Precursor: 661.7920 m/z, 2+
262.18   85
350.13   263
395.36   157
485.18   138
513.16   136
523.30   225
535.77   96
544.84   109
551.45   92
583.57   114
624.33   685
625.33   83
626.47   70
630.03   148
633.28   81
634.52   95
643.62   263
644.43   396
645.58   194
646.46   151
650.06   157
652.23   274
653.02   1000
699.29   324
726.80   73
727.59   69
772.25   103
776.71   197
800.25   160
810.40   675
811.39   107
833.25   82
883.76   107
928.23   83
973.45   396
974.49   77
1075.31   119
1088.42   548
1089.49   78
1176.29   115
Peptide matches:
1. AYDYWTQM[+15.9949]TK | 99%
PTMs: oxidation on M8; Monoisotopic mass: 1321.5649 Da; Precursor mass error: +3.4 ppm; Intensity explained: 65%; Cleavages seen: 7 of 9; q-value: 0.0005; Neutral mass: 1321.569 Da; Order taken from the database: A1-Y2, T9-K10
Marked peaks: 653.02 (parent-H2O²⁺), 624.33 (y5), 810.40 (y6), 1088.42 (y8), 973.45 (y7), 699.29 (b5), 350.13 (b3), 523.30 (y4), 800.25 (b6), 395.36 (y3), 485.18 (a4), 513.16 (b4), 1075.31 (b8), 544.84 (y8²⁺), 811.39 (y6 iso1), 535.77 (y8-H2O²⁺), 625.33 (y5 iso1), 1089.49 (y8 iso1), 974.49 (y7 iso1)

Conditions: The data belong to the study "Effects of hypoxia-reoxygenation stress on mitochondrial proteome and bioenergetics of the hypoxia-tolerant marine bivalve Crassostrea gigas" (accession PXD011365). The sample under study is from Magallana gigas. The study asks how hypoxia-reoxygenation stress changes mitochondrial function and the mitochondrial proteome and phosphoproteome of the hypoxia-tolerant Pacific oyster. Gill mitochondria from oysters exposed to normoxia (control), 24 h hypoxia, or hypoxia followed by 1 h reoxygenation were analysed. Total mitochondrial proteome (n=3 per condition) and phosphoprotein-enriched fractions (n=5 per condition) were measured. Sample conditions: material: gill mitochondria. Peptides were produced with trypsin as the protease. The data were collected using CID fragmentation. MS2 resolution: low (0.5 m/z tolerance).